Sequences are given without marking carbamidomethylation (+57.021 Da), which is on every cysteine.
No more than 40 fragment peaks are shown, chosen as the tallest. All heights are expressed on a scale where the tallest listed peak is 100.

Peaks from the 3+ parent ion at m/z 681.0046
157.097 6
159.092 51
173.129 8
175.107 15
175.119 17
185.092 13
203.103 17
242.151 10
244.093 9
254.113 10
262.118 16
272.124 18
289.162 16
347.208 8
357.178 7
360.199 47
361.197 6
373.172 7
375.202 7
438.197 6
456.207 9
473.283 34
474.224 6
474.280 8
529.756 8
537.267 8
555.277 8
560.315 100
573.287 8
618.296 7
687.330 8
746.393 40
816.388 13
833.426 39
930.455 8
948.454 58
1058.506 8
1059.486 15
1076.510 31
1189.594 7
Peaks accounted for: y1 +R at 175.119, y2 +N at 289.162, y3 +A at 360.199, y4 +I at 473.283, y5 +S at 560.315, y6 +W at 746.393, y7 +S at 833.426, y8 +D at 948.454, y9 +Q at 1076.510, y10 +L at 1189.594, b2 +TT at 203.103, y9-H2O at 1058.506, y9-NH3 at 1059.486, y9-H2O(2+) at 529.756, b2-H2O at 185.092, b3-H2O at 272.124, b4-H2O at 373.172, b5-H2O at 474.224, b6-H2O at 573.287, b8-H2O at 687.330, a2 at 175.107, internal VG at 157.097, internal LQ at 242.151, internal QD at 244.093, internal GGF at 262.118, internal LQD at 357.178, internal GGFL at 375.202, imm W at 159.092
First choice: TTSTTVGGFLQDSWSIANR 0.99
Formula: C88H137N25O31; Monoisotopic mass: 2039.9912 Da; Precursor error: +0.4 ppm; Backbone bonds with an ion: 11 of 18; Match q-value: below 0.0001; Order taken from the database: S3-F9

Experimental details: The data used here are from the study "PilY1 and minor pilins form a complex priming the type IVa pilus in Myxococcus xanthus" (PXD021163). The sample is from Myxococcus xanthus DK 1622. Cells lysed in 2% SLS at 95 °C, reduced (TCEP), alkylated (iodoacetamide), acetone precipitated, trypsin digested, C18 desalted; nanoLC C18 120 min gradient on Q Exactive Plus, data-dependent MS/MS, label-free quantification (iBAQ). The sample: strain: DK1622 derivative. Digestion protease: trypsin.